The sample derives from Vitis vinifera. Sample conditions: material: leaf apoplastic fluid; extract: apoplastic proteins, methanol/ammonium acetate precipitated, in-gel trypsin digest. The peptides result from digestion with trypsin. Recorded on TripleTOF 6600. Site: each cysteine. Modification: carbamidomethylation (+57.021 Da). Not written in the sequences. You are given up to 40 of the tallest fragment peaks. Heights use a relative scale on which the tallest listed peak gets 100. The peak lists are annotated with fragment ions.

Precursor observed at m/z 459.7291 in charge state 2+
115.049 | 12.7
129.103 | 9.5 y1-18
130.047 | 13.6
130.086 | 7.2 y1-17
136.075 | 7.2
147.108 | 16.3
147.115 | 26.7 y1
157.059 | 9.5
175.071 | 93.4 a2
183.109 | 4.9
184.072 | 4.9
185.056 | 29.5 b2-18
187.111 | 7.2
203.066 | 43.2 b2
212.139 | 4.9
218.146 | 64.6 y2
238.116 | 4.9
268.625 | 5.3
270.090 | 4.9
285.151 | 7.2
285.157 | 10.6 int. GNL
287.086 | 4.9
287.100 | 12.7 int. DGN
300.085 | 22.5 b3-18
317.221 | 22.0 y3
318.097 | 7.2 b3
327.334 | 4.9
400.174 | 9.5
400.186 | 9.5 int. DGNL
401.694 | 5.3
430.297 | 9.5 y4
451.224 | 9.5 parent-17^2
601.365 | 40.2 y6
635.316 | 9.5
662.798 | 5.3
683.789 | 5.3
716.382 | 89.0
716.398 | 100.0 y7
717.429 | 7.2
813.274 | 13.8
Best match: DSDGNLVAK (high, 99%)
Mods: none; Molecular formula: C37H63N11O16; Precursor mass error: -1.9 ppm; Cleavages seen: 6 of 8; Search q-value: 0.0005; Residues whose order the peaks leave open: D1-S2, G4-N5